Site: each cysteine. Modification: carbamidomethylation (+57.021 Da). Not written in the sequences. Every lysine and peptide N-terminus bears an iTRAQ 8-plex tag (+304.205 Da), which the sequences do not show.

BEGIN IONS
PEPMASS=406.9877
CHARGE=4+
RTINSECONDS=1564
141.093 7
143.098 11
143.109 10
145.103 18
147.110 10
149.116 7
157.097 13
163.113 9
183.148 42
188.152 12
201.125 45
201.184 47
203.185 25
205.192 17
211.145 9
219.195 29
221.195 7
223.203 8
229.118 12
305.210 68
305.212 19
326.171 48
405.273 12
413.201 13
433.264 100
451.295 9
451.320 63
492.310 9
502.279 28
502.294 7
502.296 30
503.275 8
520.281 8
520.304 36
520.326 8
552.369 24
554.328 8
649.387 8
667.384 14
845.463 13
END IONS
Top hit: QSPIDIDTK
Assignment confidence: 99%
Could also be: n/a
Modifications: only the fixed ones
Elemental formula: C57[13C]14H121N17[15N]2O23
Calculated monoisotopic mass: 1623.9293 Da
Precursor error: -4.7 ppm
Matched intensity: 43%
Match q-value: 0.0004
Source protein: Carbonic anhydrase (CA2, A0ABI7XXQ5)
Taxon: Felis catus
Neutral mass: 1623.922 Da
Order taken from the database: P3-D5
Labelled peaks: 451.320 is y1 | 552.369 is y2 | 667.384 is y3 | 433.264 is b1 | 520.304 is b2 | 845.463 is b5 | 649.387 is y3-H2O | 502.294 is b2-H2O | 503.275 is b2-NH3 | 405.273 is a1 | 492.310 is a2 | 326.171 is internal-PID | 413.201 is internal-SPID | 305.212 is cleaved tag

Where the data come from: Biological source: Felis catus. Conditions of this sample: time: 7 days post-infection. The proteins had been digested by trypsin. The data come from TripleTOF 5600.